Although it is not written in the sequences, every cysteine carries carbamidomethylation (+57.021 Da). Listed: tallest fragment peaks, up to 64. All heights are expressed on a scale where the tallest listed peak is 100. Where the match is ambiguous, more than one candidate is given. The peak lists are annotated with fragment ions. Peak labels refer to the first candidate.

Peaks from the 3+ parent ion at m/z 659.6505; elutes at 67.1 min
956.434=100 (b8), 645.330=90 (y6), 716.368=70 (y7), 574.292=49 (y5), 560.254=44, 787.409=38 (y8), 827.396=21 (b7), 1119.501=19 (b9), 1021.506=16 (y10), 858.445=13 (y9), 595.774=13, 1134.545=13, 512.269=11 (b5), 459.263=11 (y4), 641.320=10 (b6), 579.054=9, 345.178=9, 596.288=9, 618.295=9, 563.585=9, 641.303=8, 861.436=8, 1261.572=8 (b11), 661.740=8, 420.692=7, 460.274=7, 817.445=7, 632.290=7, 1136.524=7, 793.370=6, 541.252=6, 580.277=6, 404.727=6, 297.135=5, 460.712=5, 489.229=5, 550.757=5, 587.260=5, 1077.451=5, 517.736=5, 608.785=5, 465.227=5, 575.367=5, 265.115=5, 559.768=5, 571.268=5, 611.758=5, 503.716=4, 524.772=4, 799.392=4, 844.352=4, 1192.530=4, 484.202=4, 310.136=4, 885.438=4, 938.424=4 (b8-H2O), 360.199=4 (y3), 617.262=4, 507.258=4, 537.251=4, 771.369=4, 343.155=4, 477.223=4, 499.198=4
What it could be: {"LPTEAEWEYAAAADVGQR": "99%"}
Formula: C87H129N23O30; Mass error: +1.1 ppm; Matched intensity: 59%; Bond coverage: 11 of 17; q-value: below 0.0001; Order taken from the database: L1-A5, G16-R18

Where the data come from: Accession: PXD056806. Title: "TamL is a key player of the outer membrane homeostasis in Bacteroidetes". The material is from Flavobacterium johnsoniae. The sample: medium: CYE medium. Protein cleavage by trypsin. These spectra were measured on timsTOF Pro.